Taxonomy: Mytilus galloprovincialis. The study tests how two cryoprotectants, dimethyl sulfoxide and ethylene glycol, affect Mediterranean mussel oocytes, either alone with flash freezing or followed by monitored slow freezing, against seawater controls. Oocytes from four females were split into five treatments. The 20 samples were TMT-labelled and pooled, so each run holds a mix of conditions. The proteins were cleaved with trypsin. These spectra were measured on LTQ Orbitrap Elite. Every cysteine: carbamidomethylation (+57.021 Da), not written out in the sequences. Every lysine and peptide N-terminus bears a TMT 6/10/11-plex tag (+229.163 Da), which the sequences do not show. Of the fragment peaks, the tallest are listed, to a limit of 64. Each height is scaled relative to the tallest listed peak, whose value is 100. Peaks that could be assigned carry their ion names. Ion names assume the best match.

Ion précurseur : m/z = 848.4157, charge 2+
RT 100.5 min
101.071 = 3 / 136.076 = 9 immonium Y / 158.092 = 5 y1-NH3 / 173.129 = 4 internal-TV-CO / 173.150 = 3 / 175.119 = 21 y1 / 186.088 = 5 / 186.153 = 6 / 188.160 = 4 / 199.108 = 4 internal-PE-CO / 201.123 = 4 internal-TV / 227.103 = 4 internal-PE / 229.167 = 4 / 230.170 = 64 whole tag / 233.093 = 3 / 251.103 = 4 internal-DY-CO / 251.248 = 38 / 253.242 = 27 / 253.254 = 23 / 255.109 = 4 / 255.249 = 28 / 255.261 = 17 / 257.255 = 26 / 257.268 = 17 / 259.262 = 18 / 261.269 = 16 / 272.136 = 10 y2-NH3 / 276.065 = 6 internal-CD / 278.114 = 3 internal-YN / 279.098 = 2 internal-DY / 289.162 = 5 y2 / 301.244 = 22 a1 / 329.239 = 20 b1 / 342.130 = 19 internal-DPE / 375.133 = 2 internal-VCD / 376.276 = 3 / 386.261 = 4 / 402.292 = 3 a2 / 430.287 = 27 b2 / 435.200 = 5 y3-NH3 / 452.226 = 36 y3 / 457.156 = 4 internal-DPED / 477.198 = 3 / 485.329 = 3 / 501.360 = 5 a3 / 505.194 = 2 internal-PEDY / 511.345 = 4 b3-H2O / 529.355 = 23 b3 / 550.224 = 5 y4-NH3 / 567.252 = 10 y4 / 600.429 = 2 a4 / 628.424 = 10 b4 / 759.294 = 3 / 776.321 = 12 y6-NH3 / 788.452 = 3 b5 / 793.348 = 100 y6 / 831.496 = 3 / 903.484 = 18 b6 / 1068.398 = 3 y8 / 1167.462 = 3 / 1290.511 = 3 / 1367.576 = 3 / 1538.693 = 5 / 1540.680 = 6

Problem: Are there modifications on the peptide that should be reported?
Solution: No, none.

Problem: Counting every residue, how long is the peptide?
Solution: Peptide length = 12 residues.

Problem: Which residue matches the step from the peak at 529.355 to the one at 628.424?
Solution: gap=99.069; residue=valine (V); residue mass=99.068

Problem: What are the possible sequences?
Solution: VTVVCDPEDYNR
Reliability: confident

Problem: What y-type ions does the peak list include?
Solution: y1, y2, y3, y4, y6 and y8.